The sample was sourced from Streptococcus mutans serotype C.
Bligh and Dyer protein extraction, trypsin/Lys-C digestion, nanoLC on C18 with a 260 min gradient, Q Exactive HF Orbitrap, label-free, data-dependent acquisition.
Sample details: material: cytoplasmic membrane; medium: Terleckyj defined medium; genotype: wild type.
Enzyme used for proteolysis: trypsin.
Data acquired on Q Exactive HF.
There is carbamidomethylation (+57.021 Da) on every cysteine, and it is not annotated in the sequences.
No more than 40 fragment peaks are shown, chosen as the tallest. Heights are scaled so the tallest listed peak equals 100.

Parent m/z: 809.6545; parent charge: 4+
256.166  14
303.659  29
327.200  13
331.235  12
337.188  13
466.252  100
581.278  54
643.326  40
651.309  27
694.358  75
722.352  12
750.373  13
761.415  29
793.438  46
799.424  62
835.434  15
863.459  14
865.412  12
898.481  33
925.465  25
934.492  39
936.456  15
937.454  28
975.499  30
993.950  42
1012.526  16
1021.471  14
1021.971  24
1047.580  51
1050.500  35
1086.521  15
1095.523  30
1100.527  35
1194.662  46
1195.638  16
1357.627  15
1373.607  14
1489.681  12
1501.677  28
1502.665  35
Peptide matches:
1. VLGEVDHLAIFPATHFMTNDEHMEVAIAK [good, 90%]
Modified residues: none
Monoisotopic mass: 3234.5842 Da
Mass error: +1.5 ppm
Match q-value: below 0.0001
Protein's organism: Streptococcus mutans
Identified fragments:
256.166 → internal AIA
331.235 → y3
750.373 → b7
761.415 → y7
863.459 → b8
898.481 → y8
934.492 → b9
1021.471 → y18++
1021.971 → y18++ M+1
1047.580 → b10
1194.662 → b11
1357.627 → y12